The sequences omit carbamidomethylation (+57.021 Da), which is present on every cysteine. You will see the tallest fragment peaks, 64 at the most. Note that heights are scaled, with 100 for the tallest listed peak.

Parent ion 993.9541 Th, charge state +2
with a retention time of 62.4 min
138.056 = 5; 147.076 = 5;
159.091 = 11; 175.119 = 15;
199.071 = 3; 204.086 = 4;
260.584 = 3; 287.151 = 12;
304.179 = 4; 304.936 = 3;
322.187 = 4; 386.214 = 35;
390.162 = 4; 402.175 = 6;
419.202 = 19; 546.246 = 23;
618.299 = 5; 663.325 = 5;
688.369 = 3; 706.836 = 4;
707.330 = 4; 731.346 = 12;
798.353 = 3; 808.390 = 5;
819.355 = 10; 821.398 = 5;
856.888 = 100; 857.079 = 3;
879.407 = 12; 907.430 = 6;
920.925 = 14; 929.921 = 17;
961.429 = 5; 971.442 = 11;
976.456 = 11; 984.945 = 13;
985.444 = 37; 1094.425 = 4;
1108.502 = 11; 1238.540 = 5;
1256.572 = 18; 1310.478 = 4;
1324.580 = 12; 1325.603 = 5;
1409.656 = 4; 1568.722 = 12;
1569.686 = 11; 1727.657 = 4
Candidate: FRDMLSEFTERGQDGAQ [0.99]
Mods: none | Error: +1.8 ppm | Intensity explained: 63% | Taxon: Dreissena polymorpha | Measured neutral mass: 1985.894 Da | Order not fixed by the main ion series: F1-R2, M4-L5, S6-E7, T9-E10, G12-Q13, G15-A16
Peaks accounted for:
m/z 147.076: y1
m/z 287.151: b2-17
m/z 304.179: b2
m/z 390.162: y4
m/z 402.175: b3-17
m/z 419.202: b3
m/z 546.246: y10-17^2
m/z 663.325: b5
m/z 706.836: b11^2
m/z 731.346: y7
m/z 856.888: b14^2
m/z 879.407: b7
m/z 920.925: b16^2
m/z 961.429: y9
m/z 984.945: precursor-18^2
m/z 985.444: precursor-17^2
m/z 1108.502: y10
m/z 1238.540: b10-18
m/z 1256.572: b10
m/z 1324.580: y12
m/z 1568.722: y14

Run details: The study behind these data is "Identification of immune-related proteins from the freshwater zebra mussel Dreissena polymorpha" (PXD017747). In terms of species, the sample is from Dreissena polymorpha. Cleavage enzyme: trypsin. The instrument used was Q Exactive HF.